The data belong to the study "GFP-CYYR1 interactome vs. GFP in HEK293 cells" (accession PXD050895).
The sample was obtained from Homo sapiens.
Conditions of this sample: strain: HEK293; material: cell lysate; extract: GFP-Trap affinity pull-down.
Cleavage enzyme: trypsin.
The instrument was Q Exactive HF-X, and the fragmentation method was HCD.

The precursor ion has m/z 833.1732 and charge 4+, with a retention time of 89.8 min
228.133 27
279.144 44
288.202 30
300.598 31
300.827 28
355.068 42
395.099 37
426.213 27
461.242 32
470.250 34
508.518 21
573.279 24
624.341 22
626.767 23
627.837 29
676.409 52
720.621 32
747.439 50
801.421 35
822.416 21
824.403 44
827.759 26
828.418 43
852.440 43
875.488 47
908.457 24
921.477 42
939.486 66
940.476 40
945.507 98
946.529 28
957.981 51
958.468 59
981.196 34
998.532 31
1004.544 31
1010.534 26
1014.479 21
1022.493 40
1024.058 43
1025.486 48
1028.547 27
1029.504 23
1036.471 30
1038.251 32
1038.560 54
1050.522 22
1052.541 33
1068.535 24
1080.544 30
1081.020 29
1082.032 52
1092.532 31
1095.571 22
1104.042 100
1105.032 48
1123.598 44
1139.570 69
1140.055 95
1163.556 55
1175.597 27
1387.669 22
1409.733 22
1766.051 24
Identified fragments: 1104.042 [y_17^2]; 1139.570 [y_18^2]; 939.486 [b_9]; 1163.556 [b_20^2]; 676.409 [y_5]; 1082.032 [b_19^2]; 957.981 [y_15^2]; 747.439 [y_6]; 1025.486 [b_18^2]; 875.488 [y_7]; 1123.598 [b_11]; 852.440 [b_8]; 921.477 [b_9-18]; 1022.493 [y_16^2]; 470.250 [b_9^2]; 1052.541 [b_27^3]; 461.242 [b_9-18^2]; 1004.544 [y_8]; 288.202 [y_2]; 624.341 [b_6]
Best candidate: ALRDPALDSLAYEYEREGLYEQAFQLLR, 0.90
Molecular formula: C150H229N39O47; Calculated mass: 3328.6728 Da; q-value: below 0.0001; Protein match: Tumor necrosis factor receptor type 1-associated DEATH domain protein (TRADD, Q15628); Protein positions: 243-270; Taxon: Homo sapiens; Neutral mass: 3328.664 Da